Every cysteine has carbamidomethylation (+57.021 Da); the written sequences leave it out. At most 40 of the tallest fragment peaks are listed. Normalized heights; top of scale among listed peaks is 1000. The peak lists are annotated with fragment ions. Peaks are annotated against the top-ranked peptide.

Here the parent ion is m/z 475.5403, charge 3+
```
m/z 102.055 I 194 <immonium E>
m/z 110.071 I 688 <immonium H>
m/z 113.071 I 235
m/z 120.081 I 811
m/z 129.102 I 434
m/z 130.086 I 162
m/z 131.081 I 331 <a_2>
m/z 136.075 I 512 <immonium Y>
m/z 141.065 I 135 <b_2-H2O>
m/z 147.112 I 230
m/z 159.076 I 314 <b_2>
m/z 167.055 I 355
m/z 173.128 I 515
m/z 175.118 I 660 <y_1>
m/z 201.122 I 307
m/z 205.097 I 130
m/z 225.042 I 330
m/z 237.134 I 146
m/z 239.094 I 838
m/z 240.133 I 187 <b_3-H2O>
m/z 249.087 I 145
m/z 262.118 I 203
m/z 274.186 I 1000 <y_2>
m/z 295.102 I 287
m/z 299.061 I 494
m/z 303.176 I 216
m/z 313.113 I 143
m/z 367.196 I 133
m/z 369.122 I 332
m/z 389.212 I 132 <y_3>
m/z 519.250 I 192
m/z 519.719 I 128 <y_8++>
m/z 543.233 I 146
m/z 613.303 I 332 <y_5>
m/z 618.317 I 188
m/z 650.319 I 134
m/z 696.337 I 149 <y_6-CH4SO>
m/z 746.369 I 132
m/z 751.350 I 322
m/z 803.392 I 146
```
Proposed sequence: GTVEDYM[+15.9949]SHDVR (99%)
Formula: C58H89N17O23S | Calculated mass: 1423.6038 Da | Error: -3.3 ppm | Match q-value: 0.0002 | Source protein: CBS domain-containing protein (NITMOv2_1283, A0A0K2G9R5) | Order not fixed by the main ion series: G1-T2, V3-E4, D5-M7, S8-H9
Further peaks fit a co-eluting peptide: FGGAVTDAGR/2 at m/z 475.74, with b_2 205.097, b_3 262.118, y_3 303.176, y_5 519.250, y_6 618.317, y_9 803.392

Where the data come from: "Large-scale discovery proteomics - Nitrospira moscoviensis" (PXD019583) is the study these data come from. The sample comes from Nitrospira moscoviensis. Sample details: run type: fraction series; strain: M-1; genome: NZ_CP011801.1; material: cells; medium: NOB mineral salts medium with nitrite; setting: membrane bioreactor, steady state; extract: soluble protein fraction, high pH reversed-phase fractionated; fraction: high pH fraction 3. enzyme=trypsin. Mass spectrometer: Q Exactive.